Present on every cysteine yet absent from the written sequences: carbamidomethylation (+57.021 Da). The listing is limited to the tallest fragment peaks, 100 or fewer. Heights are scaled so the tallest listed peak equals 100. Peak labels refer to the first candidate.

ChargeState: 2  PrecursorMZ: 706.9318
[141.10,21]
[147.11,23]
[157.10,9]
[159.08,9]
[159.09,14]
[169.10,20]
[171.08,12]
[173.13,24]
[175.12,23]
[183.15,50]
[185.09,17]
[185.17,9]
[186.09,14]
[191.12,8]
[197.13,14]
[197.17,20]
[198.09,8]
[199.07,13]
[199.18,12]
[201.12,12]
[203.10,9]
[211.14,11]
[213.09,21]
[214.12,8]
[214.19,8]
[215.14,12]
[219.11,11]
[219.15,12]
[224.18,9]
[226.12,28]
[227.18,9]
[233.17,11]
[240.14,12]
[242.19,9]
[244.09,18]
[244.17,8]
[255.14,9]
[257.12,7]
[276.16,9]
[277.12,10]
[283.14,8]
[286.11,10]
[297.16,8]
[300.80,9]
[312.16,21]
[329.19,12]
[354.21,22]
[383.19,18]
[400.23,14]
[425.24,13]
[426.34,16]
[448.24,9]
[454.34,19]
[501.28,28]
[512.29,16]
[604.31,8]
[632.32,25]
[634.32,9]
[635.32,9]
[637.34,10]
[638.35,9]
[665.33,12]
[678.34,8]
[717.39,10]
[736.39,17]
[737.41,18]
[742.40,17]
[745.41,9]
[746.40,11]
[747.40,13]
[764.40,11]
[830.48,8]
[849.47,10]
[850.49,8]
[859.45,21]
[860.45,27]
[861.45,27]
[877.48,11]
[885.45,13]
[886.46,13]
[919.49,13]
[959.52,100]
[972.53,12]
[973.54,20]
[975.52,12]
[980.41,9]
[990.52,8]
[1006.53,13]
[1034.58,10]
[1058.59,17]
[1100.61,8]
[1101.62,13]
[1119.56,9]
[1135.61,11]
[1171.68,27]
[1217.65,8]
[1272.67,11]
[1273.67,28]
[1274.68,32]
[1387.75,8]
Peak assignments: y1 147.11 | y2 276.16 | y4 448.24 | y6 678.34 | y9 959.52 | y10 1058.59 | y11 1171.68 | b2 242.19 | b4 454.34 | b2-H2O 224.18 | a2 214.19 | a4 426.34
Candidate sequences: {"KILVPALMVTAEK": 0.99}
Mods: none
Calculated mass: 1411.8473 Da
Mass error: +1.3 ppm
Matched intensity: 17%
Cleavages seen: 7 of 12
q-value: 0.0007
From protein: Bifunctional epoxide hydrolase 2 (Ephx2, P80299)
Protein positions: 482-494
Taxon: Rattus norvegicus

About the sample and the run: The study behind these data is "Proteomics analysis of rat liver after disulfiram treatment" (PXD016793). In terms of species, the sample is from Rattus norvegicus. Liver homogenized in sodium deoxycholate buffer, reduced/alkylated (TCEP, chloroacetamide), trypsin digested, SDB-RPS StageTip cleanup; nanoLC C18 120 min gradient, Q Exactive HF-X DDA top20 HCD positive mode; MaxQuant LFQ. The proteins had been digested by trypsin. The fragmentation method was HCD.